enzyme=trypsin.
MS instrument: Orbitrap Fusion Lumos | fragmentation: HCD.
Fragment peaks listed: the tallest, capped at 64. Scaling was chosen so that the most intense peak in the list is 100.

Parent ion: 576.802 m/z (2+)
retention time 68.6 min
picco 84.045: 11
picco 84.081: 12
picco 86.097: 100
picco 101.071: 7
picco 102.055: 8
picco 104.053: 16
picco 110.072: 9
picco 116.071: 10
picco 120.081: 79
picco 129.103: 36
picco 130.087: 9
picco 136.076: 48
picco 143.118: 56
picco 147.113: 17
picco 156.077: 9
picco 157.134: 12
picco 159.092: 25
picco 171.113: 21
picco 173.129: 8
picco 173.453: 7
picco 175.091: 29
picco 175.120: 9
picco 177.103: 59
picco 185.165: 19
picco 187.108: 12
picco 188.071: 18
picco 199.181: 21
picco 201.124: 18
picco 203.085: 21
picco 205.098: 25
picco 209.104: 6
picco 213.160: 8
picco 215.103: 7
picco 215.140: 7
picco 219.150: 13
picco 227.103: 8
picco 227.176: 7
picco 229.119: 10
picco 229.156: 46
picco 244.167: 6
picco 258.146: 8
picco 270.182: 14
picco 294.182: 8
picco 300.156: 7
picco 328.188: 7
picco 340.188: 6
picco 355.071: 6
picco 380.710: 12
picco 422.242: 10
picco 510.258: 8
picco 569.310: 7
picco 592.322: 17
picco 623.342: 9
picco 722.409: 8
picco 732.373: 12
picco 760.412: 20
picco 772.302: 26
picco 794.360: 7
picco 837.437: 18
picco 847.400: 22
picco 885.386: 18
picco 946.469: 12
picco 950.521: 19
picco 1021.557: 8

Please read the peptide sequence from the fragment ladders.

Converting the precursor at m/z 576.802 (2+) to neutral mass gives 1151.589 Da.

From the C-terminus, the y series, with water plus one proton (19.018) as its origin:
y1 147.113: +128.095 = K
y2 294.182: +147.069 = F
y4 510.258: +216.076 = a gap, perhaps D + T, or E + S
y5 623.342: +113.084 = L/I
y6 722.409: +99.067 = V
y7 837.437: +115.028 = D
y8 950.521: +113.084 = L/I
y9 1021.557: +71.036 = A
From the final y ion to the full peptide (MH+): 131.04 = M

Result: MALDVL[216.076 Da]FK, incomplete where a mass is shown. Any L could be I.

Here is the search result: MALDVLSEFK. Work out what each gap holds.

216.076 Da is SE, whose residues add up to 216.075.
Its calculated mass is 1151.590 Da, and the precursor gives 1151.589.

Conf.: 0.99
Peak assignments: 84.045 = imm. E-H2O, 84.081 = imm. K-NH3, 86.097 = imm. L/I, 102.055 = imm. E, 104.053 = imm. M, 120.081 = imm. F, 129.103 = y(1)-H2O, 130.087 = y(1)-NH3, 147.113 = y(1), 175.091 = a(2), 203.085 = b(2), 294.182 = y(2), 300.156 = internal ALD, 328.188 = internal LDV, 510.258 = y(4), 623.342 = y(5), 722.409 = y(6), 837.437 = y(7), 950.521 = y(8), 1021.557 = y(9)